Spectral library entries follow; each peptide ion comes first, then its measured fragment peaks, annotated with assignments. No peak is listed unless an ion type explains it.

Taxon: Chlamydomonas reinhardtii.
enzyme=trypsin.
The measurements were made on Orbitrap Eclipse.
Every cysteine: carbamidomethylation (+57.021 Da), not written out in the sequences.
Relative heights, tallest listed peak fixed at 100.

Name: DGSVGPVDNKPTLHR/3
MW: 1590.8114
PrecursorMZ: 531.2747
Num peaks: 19
173.056 6 b2
175.119 5 y1
232.093 6 a3
242.077 13 b3-H2O
260.088 21 b3
312.155 6 internal-PVD
341.145 13 b4-H2O
398.167 4 b5-H2O
444.917 8 y12^3+
490.767 6 y8^2+
525.276 5 prec-H2O^3+
525.608 9 prec-H2O^3+ M+1
588.827 30 y10^2+
617.338 100 y11^2+
623.362 21 y5
666.873 25 y12^2+
710.387 5 y13^2+
865.500 5 y7
980.528 6 y8
Confidence: 0.99

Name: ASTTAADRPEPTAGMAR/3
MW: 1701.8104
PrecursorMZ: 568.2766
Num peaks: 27
159.076 9 b2
175.108 4 internal-TT-CO
175.119 6 y1
185.092 11 internal-TT-H2O
203.103 4 internal-TT
242.113 13 b3-H2O
343.161 10 b4-H2O
352.180 5 y7^2+
414.198 5 b5-H2O
434.218 6 y4
505.256 5 y5
515.588 6 y15^3+
543.280 16 y10^2+
562.275 4 prec-H2O^3+
600.793 17 y11^2+
606.304 4 y6
627.308 6 y12-H2O^2+
636.312 79 y12^2+
671.831 100 y13^2+
703.355 21 y7
713.349 7 y14-H2O^2+
722.354 87 y14^2+
763.872 4 y15-H2O^2+
772.878 52 y15^2+
816.395 7 y16^2+
816.896 8 y16^2+ M+1
929.451 9 y9
Confidence: 0.99

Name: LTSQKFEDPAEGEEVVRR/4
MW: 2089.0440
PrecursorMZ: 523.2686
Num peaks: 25
175.119 5 y1
187.144 21 a2
197.128 4 b2-H2O
215.139 16 b2
216.097 5 internal-SQ
381.203 14 y10^3+
422.735 16 y7^2+
475.235 4 b8^2+
478.251 3 y8-H2O^2+
487.257 17 y8^2+
514.263 7 y9-NH3^2+
518.766 9 prec-H2O^4+
519.017 15 prec-NH3^4+
554.281 12 y14^3+
571.302 100 y10^2+
620.305 8 y11-NH3^2+
625.978 53 y16^3+
626.312 70 y16^3+ M+1
628.815 15 y11^2+
659.661 44 y17^3+
684.331 3 y12-H2O^2+
693.336 10 y12^2+
766.871 38 y13^2+
830.918 16 y14^2+
949.462 7 b8
Confidence: 0.99